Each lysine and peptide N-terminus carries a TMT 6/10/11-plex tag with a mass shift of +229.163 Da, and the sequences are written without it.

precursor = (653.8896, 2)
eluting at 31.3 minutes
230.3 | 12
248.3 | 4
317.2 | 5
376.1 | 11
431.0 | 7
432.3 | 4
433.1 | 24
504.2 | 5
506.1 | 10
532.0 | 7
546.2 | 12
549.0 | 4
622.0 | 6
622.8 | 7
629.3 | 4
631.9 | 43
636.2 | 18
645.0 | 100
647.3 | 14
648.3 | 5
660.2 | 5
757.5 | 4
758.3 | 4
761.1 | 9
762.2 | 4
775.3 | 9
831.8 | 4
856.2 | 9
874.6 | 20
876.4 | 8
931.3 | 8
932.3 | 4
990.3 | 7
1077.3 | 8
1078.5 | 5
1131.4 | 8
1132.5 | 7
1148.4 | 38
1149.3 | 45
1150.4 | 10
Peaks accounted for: 376.1 (y1 +K), 433.1 (y2 +G), 546.2 (y3 +L), 647.3 (y4 +T), 775.3 (y5 +Q), 876.4 (y6 +T), 990.3 (y7 +N), 317.2 (b1 +S), 431.0 (b2 +N), 532.0 (b3 +T), 660.2 (b4 +Q), 761.1 (b5 +T), 931.3 (b7 +LG), 629.3 (y4-H2O), 856.2 (b6-H2O), 504.2 (a3), 645.0 (prec-H2O 2+), 648.3 (y4 isotope), 762.2 (b5 isotope), 932.3 (b7 isotope)
Proposed sequence: SNTQTLGK
Confidence: confident
Mods: only the fixed ones
Chemical formula: C50[13C]8H101N13[15N]2O18
Calculated mass: 1305.7658 Da
Backbone bonds with an ion: 7 of 7
Taxon: Homo sapiens
Termini: one end was not made by the enzyme
Order not fixed by the main ion series: none

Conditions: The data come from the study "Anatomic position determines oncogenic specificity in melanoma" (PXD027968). Taxon: Homo sapiens. Conditions of this sample: strain: WM3918; material: melanoma cells; genotype: CRKL overexpression; extract: anti-V5 immunoprecipitation; multiplexed groups: V5-tagged CRKL bait (6 replicates) and untagged CRKL control (5 replicates). Proteins were digested with trypsin. The instrument was Orbitrap Fusion Lumos, and the fragmentation method was CID. Fragment masses are of low resolution, good to about 0.5 m/z.